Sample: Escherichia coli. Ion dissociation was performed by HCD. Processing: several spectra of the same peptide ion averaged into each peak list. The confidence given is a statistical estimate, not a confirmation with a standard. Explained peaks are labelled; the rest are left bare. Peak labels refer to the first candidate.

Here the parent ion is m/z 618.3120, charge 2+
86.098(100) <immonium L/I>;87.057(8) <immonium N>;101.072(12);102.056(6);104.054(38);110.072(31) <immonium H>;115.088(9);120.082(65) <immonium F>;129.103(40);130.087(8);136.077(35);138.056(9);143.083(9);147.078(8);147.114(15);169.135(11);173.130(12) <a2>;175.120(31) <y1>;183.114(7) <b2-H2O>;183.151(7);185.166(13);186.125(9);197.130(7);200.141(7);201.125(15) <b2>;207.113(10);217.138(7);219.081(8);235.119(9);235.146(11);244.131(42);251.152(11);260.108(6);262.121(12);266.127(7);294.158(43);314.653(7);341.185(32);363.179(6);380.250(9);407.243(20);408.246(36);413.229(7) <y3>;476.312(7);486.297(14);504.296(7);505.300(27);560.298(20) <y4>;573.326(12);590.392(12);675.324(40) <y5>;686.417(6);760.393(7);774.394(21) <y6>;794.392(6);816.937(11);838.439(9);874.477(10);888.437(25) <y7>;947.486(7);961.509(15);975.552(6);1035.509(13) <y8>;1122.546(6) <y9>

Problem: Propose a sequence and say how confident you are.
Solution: LSFNVDFTHR
Certainty: high, 99%

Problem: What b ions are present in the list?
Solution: b2.